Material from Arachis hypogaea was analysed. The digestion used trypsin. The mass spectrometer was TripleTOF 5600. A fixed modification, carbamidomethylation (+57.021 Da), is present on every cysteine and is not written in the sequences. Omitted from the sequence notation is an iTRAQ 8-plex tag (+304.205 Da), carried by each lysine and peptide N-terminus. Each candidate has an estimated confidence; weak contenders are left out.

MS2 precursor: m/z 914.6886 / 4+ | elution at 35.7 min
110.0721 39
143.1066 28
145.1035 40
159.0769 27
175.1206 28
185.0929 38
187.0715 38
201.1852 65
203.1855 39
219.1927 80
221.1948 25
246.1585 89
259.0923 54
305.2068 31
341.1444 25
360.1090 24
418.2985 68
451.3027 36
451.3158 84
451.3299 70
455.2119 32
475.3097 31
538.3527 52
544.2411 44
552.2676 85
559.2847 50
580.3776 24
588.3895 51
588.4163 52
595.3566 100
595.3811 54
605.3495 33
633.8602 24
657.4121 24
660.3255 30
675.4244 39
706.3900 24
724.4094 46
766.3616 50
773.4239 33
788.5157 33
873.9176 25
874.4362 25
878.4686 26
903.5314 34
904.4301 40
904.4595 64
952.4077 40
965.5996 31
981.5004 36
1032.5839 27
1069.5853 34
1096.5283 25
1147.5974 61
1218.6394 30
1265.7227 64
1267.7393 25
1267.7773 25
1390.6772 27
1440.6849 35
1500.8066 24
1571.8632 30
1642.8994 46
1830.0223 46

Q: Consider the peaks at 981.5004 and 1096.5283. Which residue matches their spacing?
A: Observed difference: 115.0279. Matching residue: aspartate (D). Residue mass: 115.0269.

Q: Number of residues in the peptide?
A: Residues: 30.

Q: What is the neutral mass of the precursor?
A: Evaluating 4 × (m/z − 1.00728) gives 3654.725 Da.

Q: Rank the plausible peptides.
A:
  LGLSIDEDAGDADADM[+15.9949]PPLEDVDADAEGSK | confident

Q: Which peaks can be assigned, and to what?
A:
451.3158  y1
538.3527  y2
595.3811  y3
724.4094  y4
981.5004  y7
1096.5283  y8
873.9176  y14++
418.2985  b1
475.3097  b2
588.3895  b3
675.4244  b4
788.5157  b5
903.5314  b6
1032.5839  b7
1147.5974  b8
1218.6394  b9
1390.6772  b11
706.3900  y4-H2O
657.4121  b4-H2O
455.2119  int. PLED
305.2068  whole tag

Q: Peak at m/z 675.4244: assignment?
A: mz=675.4244; ion=b4; description=the first 4 residues (LGLS), charge 1+

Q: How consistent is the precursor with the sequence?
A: The computed m/z is 914.6871; the error is therefore +1.7 ppm.

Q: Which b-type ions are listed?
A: b1, b2, b3, b4, b5, b6, b7, b8, b9 and b11.